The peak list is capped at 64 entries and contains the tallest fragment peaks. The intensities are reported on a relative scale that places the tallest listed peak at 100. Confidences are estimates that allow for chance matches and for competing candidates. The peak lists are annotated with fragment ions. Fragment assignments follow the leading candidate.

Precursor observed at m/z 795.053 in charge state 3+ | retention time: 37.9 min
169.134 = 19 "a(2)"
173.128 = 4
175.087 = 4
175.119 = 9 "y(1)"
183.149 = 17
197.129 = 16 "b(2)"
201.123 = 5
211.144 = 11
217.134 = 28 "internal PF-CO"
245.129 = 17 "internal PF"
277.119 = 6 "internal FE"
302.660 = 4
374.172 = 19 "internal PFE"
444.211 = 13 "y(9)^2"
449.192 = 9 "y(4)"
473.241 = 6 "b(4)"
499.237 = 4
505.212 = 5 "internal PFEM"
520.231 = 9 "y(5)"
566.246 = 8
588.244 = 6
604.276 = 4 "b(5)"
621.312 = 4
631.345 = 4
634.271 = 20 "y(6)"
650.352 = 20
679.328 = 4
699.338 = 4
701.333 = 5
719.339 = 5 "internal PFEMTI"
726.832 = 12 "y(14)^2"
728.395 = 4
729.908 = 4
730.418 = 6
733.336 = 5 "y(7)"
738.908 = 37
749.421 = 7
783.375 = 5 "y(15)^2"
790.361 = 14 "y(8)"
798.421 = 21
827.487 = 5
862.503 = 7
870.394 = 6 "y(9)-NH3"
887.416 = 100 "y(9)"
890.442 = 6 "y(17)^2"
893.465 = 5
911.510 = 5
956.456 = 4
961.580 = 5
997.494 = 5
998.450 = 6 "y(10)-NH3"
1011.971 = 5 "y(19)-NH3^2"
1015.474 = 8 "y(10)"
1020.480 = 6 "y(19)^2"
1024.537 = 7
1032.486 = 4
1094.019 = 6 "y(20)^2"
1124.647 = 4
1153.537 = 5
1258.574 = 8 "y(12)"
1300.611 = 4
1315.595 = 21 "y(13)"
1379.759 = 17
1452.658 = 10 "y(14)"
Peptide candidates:
1) VPFEMTIIHGGWQPGVNAGGC(+57.02)R 0.99
Formula: C105H159N31O29S2
Calculated monoisotopic mass: 2382.1361 Da
Explained intensity: 61%
Order taken from the database: V1-P2, T6-I7, G11-W12, G19-C21
Likely also present: LPPGTYVIVPSTFAK/2 at m/z 795.45, with b(2) 211.144, y(6) 650.352, b(7) 728.395, y(7) 749.421, y(8) 862.503, y(13) 1379.759

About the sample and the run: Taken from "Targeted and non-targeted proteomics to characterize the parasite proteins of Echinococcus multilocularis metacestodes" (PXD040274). The material is from Echinococcus multilocularis. Recorded for this sample: material: metacestode vesicle tissue; method: nanoLC C18, Q Exactive, data-dependent label-free. For digestion, trypsin was used. Acquired with HCD fragmentation.